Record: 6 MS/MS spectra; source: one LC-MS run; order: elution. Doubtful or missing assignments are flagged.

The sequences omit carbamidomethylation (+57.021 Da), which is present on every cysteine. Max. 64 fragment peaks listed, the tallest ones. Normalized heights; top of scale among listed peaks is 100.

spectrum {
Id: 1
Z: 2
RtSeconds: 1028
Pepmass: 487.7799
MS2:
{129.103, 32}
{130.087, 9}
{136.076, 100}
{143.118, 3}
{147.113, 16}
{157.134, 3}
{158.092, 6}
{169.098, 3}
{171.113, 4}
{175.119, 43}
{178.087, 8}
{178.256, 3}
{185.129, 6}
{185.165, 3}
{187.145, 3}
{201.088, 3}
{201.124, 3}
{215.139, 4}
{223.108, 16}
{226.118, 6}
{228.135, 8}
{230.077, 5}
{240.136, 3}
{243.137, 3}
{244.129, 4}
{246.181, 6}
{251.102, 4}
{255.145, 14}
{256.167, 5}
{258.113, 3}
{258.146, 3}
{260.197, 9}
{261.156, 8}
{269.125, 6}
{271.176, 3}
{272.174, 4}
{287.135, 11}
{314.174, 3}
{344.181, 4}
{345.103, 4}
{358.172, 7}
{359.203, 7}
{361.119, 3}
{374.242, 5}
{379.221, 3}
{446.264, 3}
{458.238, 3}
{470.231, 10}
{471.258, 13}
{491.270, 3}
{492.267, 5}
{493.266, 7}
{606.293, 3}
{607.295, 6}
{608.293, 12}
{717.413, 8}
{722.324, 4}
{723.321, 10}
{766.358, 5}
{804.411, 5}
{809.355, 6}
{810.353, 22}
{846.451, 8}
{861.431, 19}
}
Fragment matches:
y1 +K	147.11
y2 +N	261.16
y3 +I	374.24
y6 +TLE	717.41
y7 +E	846.45
b2 +KE	258.15
y1-H2O	129.10
y1-NH3	130.09
y2-NH3	244.13
y4-H2O^2	243.14
b2-H2O	240.14
Suggested sequence: KETLEINK (leaning, 70%)

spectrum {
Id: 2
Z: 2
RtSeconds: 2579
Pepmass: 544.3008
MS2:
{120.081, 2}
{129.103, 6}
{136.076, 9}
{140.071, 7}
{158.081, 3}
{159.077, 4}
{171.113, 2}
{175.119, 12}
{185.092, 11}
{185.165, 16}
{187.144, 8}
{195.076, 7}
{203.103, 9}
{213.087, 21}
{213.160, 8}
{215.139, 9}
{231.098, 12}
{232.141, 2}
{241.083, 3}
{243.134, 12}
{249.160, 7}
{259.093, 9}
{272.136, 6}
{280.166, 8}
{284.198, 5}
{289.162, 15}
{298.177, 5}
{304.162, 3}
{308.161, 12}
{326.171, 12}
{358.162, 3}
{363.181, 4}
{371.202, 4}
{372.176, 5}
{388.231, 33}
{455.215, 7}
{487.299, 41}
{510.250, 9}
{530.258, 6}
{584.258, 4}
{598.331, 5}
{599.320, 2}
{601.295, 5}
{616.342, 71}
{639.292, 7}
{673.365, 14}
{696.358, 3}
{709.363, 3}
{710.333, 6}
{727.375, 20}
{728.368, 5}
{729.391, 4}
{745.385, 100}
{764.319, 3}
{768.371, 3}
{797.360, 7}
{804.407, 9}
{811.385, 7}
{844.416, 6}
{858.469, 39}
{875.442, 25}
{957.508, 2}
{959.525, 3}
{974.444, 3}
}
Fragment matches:
y1 +R	175.12
y6	616.34
y7 +G	673.37
y8 +M	804.41
y9 +A	875.44
b2 +VI	213.16
b3 +A	284.20
y6-H2O	598.33
y6-NH3	599.32
a2	185.17
Suggested sequence: VIAMGAGELAR (confident, 99%)

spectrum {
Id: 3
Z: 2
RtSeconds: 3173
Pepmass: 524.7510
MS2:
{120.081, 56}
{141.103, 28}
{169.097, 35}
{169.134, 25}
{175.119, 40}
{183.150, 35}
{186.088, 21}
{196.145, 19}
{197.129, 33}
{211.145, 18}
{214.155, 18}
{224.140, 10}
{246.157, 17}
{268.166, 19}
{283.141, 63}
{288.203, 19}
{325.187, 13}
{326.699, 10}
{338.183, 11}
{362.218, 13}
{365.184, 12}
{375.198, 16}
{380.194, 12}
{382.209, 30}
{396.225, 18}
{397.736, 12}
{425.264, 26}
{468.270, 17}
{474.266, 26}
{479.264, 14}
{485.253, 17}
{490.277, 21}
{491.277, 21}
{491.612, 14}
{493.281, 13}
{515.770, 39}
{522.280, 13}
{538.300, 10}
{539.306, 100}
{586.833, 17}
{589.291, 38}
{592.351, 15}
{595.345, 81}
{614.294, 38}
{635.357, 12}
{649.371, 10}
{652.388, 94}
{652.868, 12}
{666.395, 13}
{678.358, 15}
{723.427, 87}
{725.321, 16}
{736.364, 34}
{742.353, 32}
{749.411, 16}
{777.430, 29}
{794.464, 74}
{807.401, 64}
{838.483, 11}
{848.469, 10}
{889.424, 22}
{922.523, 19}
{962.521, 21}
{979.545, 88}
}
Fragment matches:
y1 +R	175.12
y2 +Y	338.18
y3 +F	485.25
y4 +E	614.29
y5 +Q	742.35
y6 +F	889.42
y5-NH3	725.32
imm F	120.08
Suggested sequence: GTFQEFYR as its M+1 isotope (fairly confident, 90%)

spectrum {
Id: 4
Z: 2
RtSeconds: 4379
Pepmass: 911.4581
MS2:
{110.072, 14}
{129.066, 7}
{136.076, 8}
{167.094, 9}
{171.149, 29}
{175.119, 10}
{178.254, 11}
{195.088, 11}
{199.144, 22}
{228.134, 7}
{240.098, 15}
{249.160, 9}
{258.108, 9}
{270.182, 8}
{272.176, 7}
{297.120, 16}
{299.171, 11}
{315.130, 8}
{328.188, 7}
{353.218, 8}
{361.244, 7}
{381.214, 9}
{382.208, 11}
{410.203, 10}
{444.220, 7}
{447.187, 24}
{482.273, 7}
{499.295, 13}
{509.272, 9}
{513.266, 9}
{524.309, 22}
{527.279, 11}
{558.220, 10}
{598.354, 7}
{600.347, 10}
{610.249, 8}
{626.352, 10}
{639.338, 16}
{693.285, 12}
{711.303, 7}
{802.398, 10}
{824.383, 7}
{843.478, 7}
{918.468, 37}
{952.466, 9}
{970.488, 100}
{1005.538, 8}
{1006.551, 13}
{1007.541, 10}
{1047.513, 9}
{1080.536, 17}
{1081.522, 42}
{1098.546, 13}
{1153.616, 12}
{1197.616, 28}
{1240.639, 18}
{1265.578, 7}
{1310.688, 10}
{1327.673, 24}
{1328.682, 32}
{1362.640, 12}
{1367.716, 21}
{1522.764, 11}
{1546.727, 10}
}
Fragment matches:
y1 +R	175.12
y5	499.30
y6 +T	600.35
y9 +YLE	1005.54
b14	1546.73
y5-NH3	482.27
a2	272.18
imm H	110.07
imm Y	136.08
Suggested sequence: WLGHSSFYLETPAGVR as its M+2 isotope (leaning, 70%)

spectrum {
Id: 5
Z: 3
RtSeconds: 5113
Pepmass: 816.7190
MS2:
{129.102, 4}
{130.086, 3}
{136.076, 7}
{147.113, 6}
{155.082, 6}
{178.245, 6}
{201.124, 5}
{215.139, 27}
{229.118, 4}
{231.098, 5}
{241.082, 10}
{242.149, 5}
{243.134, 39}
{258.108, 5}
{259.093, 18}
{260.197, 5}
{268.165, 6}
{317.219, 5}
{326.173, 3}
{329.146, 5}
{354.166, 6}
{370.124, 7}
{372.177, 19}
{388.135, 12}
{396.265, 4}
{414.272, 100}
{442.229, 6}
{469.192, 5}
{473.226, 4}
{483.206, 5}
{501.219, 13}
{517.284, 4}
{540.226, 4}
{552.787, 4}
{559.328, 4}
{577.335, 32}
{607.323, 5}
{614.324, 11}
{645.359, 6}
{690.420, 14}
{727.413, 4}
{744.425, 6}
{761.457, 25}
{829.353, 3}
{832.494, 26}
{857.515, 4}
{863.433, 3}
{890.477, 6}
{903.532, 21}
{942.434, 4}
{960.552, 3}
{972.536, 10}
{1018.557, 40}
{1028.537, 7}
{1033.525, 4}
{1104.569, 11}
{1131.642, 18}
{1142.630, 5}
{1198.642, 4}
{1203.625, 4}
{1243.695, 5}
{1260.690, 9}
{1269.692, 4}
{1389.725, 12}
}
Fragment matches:
y5	614.32
y6 +L	727.41
y7 +Y	890.48
imm Y	136.08
Suggested sequence: YPHDYPGGWVEQQYLPDNLR as its M+1 isotope (tentative, 60%)

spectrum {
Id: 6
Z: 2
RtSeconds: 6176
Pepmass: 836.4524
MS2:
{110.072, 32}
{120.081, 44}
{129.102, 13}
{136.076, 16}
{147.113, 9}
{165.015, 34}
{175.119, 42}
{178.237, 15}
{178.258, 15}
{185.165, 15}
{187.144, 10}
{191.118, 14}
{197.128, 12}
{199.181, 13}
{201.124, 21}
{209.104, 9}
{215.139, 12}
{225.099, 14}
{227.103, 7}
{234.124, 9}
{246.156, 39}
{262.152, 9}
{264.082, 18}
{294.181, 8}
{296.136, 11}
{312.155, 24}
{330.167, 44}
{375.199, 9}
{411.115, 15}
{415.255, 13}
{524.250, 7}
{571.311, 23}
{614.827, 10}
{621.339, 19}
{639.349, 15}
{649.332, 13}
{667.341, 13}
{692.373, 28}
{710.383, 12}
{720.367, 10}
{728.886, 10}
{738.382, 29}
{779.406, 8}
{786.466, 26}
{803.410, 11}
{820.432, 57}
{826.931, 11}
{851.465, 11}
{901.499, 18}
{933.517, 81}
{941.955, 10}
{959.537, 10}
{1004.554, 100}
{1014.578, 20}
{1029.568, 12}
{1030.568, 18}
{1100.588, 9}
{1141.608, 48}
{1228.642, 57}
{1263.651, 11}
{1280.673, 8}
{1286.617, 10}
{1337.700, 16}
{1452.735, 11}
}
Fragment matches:
y1 +R	175.12
y2 +A	246.16
y3 +E	375.20
y5 +FV	621.34
y6 +A	692.37
y7 +Q	820.43
y8 +I	933.52
y9 +A	1004.55
y10 +H	1141.61
y10^2	571.31
y11 +S	1228.64
y11^2	614.83
y13^2 +DI	728.89
y14^2 +T	779.41
b2 +LT	215.14
b3 +D	330.17
b6 +ISH	667.34
b7 +A	738.38
b8 +I	851.47
y7-NH3	803.41
b2-H2O	197.13
b3-H2O	312.16
b6-H2O	649.33
b7-H2O	720.37
a2	187.14
a6	639.35
a7	710.38
internal IS	201.12
internal HA	209.10
internal SH	225.10
internal SHA	296.14
imm H	110.07
imm F	120.08
Suggested sequence: LTDISHAIQAFVEAR as its M+1 isotope (confident, 99%)

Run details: The sample originates from Moorella thermoacetica ATCC 39073. Experimental condition: strain: ATCC 39073. The enzyme used for digestion was trypsin. Spectra from Orbitrap Fusion Lumos, fragmentation method HCD.